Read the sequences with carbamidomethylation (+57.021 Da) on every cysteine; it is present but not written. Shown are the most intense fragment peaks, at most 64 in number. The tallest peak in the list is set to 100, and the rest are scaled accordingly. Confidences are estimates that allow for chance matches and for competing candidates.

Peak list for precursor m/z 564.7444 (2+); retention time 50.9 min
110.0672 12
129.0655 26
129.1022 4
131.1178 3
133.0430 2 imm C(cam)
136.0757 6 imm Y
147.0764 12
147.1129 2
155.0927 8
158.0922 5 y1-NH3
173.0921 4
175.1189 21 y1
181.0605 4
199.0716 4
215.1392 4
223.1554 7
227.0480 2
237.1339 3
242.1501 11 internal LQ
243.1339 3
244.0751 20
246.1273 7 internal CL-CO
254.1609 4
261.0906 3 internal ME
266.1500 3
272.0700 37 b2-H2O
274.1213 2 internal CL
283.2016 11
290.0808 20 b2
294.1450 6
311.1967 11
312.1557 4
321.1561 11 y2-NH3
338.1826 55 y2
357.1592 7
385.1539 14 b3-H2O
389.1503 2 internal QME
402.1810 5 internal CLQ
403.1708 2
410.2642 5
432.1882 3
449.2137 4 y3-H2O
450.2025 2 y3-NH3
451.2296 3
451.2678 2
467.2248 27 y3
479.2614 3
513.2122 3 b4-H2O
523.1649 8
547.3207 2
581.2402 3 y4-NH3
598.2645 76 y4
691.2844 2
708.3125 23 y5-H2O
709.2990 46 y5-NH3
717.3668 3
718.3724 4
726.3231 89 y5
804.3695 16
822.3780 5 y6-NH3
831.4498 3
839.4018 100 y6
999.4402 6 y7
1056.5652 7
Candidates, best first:
1) ECLQMEYR - 99%
PTMs: only the fixed ones | Elemental formula: C46H73N13O16S2 | Calculated mass: 1127.4740 Da | Explained intensity: 72% | Bond coverage: 7 of 7 | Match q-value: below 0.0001 | Stretches of unproven order: none

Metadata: Conditions of this sample: organism: Cuerna striata; material: spermatostyles (pooled from several males); extract: SDS-PAGE gel slice, in-gel tryptic digest; fraction: gel slice 3. The digestion used trypsin. The instrument in this experiment was Orbitrap Fusion Lumos.